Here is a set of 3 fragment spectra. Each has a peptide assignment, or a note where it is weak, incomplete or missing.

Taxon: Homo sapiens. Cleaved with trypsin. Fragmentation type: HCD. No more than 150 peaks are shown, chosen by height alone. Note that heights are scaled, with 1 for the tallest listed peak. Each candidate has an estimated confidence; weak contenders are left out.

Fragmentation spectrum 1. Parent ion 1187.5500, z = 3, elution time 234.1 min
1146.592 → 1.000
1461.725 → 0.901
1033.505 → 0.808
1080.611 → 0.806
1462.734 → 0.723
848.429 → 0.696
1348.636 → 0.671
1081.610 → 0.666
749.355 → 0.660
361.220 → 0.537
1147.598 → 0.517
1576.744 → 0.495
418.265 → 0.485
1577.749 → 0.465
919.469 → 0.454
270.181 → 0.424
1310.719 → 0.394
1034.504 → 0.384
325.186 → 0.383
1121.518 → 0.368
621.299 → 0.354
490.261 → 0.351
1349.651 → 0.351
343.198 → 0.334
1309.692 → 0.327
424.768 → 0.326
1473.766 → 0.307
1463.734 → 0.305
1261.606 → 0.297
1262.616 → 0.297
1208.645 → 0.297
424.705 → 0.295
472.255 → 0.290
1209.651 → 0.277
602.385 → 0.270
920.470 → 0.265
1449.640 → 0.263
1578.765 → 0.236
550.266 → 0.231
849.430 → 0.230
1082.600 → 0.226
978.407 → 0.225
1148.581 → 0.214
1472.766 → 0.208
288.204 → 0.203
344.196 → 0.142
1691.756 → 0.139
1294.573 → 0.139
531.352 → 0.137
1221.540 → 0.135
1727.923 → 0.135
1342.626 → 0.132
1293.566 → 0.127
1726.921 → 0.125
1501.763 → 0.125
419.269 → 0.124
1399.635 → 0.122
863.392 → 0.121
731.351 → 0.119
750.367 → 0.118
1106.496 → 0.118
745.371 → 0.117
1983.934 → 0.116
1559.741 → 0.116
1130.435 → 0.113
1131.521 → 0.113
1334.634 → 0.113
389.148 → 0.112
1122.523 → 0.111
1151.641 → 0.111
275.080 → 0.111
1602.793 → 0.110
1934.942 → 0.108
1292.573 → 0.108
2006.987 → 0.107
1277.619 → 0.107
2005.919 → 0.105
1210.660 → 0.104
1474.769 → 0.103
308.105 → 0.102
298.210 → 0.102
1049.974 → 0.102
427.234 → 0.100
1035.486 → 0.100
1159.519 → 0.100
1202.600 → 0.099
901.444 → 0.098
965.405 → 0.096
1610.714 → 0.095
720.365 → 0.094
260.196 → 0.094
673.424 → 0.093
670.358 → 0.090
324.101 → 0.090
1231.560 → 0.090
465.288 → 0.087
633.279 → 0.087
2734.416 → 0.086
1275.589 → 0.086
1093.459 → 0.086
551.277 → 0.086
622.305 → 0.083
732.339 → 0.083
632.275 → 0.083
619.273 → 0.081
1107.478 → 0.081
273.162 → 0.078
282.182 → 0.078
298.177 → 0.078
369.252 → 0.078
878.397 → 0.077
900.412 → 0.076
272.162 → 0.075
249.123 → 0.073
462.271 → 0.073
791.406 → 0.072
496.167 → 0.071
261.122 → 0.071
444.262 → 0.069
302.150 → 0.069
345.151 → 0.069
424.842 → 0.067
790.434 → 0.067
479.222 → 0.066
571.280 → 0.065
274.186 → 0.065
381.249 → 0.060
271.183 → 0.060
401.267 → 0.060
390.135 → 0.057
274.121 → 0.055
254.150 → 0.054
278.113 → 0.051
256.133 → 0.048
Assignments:
274.19 → y2
361.22 → y3
621.30 → y5
749.36 → y6
848.43 → y7
919.47 → y8
1033.51 → y9
1146.59 → y10
1261.61 → y11
1348.64 → y12
1461.73 → y13
1576.74 → y14
1691.76 → y15
1983.93 → y17
1049.97 → y18²⁺
1399.64 → y24²⁺
343.20 → b4
490.26 → b5
878.40 → b8
1121.52 → b10
344.20 → y3-NH3
302.15 → y5-H2O²⁺
731.35 → y6-H2O
732.34 → y6-NH3
901.44 → y8-H2O
325.19 → b4-H2O
472.26 → b5-H2O
632.28 → b6-H2O
745.37 → b7-H2O
1559.74 → b14-H2O
462.27 → a5
249.12 → TF internal
274.12 → C[+57.0215]L internal
308.11 → FC[+57.0215] internal
389.15 → C[+57.0215]LD internal
622.31 → y5 M+1
849.43 → y7 M+1
920.47 → y8 M+1
1034.50 → y9 M+1
1122.52 → b10 M+1
1147.60 → y10 M+1
1262.62 → y11 M+1
1462.73 → y13 M+1
1463.73 → y13 M+2
1577.75 → y14 M+1
1578.77 → y14 M+2
Plausible peptides:
1) GLATFC[+57.0215]LDKDALR[+0.9840]DEYDDLSDLNAVQMESVR: 80%
2) GLATFC[+57.0215]LDKDALRDEYDDLSDLNAVQMESVR selected as M+1: 20%

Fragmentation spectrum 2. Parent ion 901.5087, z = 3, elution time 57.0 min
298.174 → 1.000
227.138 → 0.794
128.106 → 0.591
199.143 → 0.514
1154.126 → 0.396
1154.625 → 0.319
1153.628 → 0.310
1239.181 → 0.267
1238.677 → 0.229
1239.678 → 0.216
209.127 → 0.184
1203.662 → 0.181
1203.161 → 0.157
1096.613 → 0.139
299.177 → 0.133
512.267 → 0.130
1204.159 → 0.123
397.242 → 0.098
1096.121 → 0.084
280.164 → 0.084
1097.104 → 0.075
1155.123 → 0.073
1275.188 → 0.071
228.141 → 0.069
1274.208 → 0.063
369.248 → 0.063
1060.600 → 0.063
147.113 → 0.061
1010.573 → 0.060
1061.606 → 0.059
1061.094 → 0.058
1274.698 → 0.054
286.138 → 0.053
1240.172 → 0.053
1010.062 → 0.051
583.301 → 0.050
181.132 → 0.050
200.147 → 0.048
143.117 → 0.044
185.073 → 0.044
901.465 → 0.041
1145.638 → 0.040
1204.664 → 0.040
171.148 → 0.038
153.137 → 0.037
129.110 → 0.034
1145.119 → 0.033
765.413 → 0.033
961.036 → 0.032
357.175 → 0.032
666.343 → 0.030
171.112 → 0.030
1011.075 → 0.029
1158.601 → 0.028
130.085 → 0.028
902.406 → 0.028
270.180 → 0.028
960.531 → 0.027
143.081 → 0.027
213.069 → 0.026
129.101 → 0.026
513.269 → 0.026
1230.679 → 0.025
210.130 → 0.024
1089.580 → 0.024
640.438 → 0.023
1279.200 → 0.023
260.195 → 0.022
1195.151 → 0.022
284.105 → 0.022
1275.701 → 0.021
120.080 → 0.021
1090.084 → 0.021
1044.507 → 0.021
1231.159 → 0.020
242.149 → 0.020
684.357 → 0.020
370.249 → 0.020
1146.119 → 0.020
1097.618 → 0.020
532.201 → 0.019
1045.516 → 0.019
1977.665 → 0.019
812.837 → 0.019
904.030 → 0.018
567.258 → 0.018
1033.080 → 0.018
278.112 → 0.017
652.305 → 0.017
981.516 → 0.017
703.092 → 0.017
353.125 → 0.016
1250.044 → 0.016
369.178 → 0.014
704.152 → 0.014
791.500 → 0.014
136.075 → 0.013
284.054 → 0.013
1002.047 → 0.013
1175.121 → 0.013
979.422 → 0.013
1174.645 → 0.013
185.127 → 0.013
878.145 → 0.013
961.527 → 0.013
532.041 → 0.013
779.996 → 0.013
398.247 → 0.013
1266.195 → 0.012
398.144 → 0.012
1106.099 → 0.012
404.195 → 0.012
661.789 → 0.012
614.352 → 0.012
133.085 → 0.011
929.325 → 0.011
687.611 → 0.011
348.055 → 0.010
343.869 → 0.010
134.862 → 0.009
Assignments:
147.11 → y1
260.20 → y2
960.53 → y17²⁺
1010.06 → y18²⁺
1060.60 → y19²⁺
1096.12 → y20²⁺
1153.63 → y21²⁺
1203.16 → y22²⁺
1238.68 → y23²⁺
1274.21 → y24²⁺
227.14 → b2
298.17 → b3
397.24 → b4
512.27 → b5
583.30 → b6
684.36 → b7
129.10 → y1-H2O
130.09 → y1-NH3
1145.12 → y21-NH3²⁺
209.13 → b2-H2O
280.16 → b3-H2O
666.34 → b7-H2O
765.41 → b8-H2O
128.11 → a1
199.14 → a2
270.18 → a3
369.25 → a4
143.08 → AA internal
143.12 → AV-CO internal
171.11 → AV internal
185.13 → LA internal
242.15 → AAV internal
286.14 → AVD internal
357.18 → AAVD internal
120.08 → immonium F
136.08 → immonium Y
129.11 → a1 M+1
200.15 → a2 M+1
210.13 → b2-H2O M+1
228.14 → b2 M+1
299.18 → b3 M+1
370.25 → a4 M+1
398.25 → b4 M+1
513.27 → b5 M+1
961.04 → y17²⁺ M+1
1010.57 → y18²⁺ M+1
1011.08 → y18²⁺ M+2
1061.09 → y19²⁺ M+1
1096.61 → y20²⁺ M+1
1154.13 → y21²⁺ M+1
1154.63 → y21²⁺ M+2
1155.12 → y21²⁺ M+3
1203.66 → y22²⁺ M+1
1204.16 → y22²⁺ M+2
1204.66 → y22²⁺ M+3
1239.18 → y23²⁺ M+1
1239.68 → y23²⁺ M+2
1240.17 → y23²⁺ M+3
Plausible peptides:
1) [+42.0106]-LAAVDATVNQVLASRYGIRGFPTIK: 90%

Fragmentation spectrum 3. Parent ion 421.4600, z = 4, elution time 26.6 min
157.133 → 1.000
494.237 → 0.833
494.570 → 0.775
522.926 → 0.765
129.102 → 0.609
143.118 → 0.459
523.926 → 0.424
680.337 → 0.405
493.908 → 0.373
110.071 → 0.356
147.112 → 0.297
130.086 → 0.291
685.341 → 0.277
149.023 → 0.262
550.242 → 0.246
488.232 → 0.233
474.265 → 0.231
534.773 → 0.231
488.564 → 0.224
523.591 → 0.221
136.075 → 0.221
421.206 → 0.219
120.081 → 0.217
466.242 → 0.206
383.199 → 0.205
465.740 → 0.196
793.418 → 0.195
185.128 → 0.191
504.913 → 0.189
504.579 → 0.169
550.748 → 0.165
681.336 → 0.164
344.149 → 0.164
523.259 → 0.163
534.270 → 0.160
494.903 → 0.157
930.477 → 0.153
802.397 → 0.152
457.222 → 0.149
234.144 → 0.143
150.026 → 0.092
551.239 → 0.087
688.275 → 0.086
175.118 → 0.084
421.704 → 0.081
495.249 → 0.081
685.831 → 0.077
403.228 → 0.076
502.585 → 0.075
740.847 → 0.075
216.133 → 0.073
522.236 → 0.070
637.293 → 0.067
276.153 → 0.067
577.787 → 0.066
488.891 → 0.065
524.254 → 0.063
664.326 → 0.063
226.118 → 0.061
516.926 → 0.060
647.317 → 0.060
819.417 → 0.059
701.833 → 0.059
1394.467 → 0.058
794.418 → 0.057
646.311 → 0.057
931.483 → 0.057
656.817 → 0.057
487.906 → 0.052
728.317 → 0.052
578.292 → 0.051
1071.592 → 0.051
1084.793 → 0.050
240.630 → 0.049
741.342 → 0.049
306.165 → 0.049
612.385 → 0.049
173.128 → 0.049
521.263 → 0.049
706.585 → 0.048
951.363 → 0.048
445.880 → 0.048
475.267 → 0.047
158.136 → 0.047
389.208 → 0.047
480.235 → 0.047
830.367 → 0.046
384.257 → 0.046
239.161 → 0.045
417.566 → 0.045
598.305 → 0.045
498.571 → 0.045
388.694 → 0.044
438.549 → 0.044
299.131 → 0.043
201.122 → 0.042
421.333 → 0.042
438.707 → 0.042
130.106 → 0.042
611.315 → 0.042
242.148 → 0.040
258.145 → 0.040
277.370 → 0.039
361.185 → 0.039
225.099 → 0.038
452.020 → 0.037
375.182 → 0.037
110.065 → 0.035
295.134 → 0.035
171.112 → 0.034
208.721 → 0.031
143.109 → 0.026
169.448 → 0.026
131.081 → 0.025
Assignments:
147.11 → y1
234.14 → y2
495.25 → y4
680.34 → y6
793.42 → y7
930.48 → y8
465.74 → y8²⁺
534.27 → y9²⁺
577.79 → y10²⁺
656.82 → y12²⁺
457.22 → y13³⁺
185.13 → b2
129.10 → y1-H2O
130.09 → y1-NH3
216.13 → y2-H2O
388.69 → y7-NH3²⁺
740.85 → y14-H2O²⁺
157.13 → a2
110.07 → immonium H
120.08 → immonium F
130.11 → y1-H2O M+1
158.14 → a2 M+1
466.24 → y8²⁺ M+1
578.29 → y10²⁺ M+1
681.34 → y6 M+1
741.34 → y14-H2O²⁺ M+1
794.42 → y7 M+1
931.48 → y8 M+1
Plausible peptides:
1) AIQ[+0.9840]GGTSHHLGQNFSK: 95%